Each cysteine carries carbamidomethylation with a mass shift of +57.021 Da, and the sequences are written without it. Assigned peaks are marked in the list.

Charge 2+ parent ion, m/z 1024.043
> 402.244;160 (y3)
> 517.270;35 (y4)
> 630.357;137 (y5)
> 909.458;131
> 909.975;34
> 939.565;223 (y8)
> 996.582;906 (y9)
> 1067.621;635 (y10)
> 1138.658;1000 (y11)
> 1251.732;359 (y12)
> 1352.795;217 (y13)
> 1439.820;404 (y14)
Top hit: SSGFTQSTIAAGPLVLDLNR
Estimated probability: 99%
PTMs: none
Formula: C89H147N25O30
Calculated mass: 2046.0746 Da
Bond coverage: 10 of 19
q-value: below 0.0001
Species: Pseudomonas putida
Measured neutral mass: 2046.071 Da

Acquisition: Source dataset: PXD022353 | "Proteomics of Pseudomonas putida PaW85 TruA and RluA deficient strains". The analysed material came from Pseudomonas putida KT2440. Recorded for this sample: strain: PaW85 (KT2440 isogenic); material: whole cells; genotype: wild type; medium: M9 glucose + casamino acids; time: mid-log phase. Proteolysis: trypsin. Run on LTQ Orbitrap XL.